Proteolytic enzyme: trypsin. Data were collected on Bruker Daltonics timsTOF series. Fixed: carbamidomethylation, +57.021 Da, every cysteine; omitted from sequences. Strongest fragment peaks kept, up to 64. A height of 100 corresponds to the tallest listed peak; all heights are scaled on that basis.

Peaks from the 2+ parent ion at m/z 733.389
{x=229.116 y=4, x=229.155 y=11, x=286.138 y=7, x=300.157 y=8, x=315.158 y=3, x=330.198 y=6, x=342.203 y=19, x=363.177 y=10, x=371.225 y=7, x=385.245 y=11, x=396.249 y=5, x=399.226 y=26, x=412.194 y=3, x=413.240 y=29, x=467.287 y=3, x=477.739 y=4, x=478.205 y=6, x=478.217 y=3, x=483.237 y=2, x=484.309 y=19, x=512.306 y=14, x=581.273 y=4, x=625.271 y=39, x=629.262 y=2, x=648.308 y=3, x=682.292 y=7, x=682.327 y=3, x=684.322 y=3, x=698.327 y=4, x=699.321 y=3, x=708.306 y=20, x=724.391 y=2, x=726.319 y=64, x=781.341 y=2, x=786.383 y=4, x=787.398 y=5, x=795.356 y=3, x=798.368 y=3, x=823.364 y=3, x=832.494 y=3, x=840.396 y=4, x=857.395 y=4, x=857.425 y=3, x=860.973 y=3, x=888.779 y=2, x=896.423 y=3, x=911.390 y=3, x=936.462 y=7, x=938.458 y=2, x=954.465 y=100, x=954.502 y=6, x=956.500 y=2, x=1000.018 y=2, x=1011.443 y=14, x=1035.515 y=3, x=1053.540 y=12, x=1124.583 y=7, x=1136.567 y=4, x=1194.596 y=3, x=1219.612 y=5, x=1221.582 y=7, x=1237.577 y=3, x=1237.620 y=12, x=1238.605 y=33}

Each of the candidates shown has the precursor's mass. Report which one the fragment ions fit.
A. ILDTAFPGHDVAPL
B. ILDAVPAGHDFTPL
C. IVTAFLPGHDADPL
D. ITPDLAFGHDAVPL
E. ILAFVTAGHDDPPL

Answer: B

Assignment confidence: 99%
Fragment annotation:
m/z 954.465: y9
m/z 625.271: PAGHDF internal
m/z 413.240: b4
m/z 399.226: LDAV internal
m/z 342.203: b3
m/z 512.306: b5
m/z 1237.620: b12
m/z 1053.540: y10
m/z 385.245: a4
m/z 229.155: y2
m/z 363.177: PAGH internal
m/z 300.157: LDA internal
m/z 286.138: DAV internal
m/z 1124.583: y11
m/z 936.462: y9-H2O
m/z 1221.582: y12-H2O
m/z 478.205: PAGHD internal
m/z 330.198: y3
m/z 1219.612: b12-H2O
m/z 1136.567: b11
m/z 477.739: y9²⁺
m/z 786.383: y7
m/z 1035.515: y10-H2O
m/z 857.425: y8
m/z 724.391: precursor-H2O²⁺